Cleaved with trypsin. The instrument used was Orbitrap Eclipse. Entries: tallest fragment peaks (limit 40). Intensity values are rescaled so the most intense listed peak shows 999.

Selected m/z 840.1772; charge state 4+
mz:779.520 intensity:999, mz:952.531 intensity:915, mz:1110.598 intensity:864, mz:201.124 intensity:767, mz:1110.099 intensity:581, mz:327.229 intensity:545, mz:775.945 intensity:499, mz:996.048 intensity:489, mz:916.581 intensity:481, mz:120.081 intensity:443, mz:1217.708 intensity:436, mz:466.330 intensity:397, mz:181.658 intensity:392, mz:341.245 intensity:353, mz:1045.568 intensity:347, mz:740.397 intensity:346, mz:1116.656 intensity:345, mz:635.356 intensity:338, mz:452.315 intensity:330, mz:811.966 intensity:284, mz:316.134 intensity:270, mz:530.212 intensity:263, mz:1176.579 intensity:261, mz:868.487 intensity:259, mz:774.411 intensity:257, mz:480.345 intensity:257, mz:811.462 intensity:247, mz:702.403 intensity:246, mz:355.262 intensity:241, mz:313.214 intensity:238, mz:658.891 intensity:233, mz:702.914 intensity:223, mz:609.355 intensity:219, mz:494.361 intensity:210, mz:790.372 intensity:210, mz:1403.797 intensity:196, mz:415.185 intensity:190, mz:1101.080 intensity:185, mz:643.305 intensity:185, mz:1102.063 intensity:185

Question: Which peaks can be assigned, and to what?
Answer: 779.520 (y7) | 916.581 (y8 +H) | 1116.656 (y10 +AE) | 1217.708 (y11 +T) | 609.355 (y11 2+) | 658.891 (y12 2+ +V) | 1403.797 (y13 +S) | 702.403 (y13 2+) | 775.945 (y14 2+ +F) | 811.462 (y15 2+ +A) | 868.487 (y16 2+ +N) | 952.531 (y18 2+ +PA) | 635.356 (y18 3+) | 996.048 (y19 2+ +S) | 1110.099 (y21 2+ +PM) | 740.397 (y21 3+) | 530.212 (b5) | 643.305 (b6 +L) | 790.372 (b7 +F) | 1101.080 (y21-H2O 2+) | 201.124 (a2) | 316.134 (int(PMS)) | 415.185 (int(LDGE)) | 120.081 (Imm-F) | 811.966 (y15 2+ isotope) | 1110.598 (y21 2+ isotope)

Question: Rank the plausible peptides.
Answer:
- DLDGELFTFTPMSPANAFSVTAEHPLLAIPR | confident, 99%

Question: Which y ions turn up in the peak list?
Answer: y7, y8, y10, y11, y12, y13, y14, y15, y16, y18, y19 and y21.

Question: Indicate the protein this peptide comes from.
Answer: Iron-sulfur cluster assembly SufBD family protein Rv1461 (Rv1461, P9WFP7), residues 296 to 326.

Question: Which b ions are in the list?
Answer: b5, b6 and b7.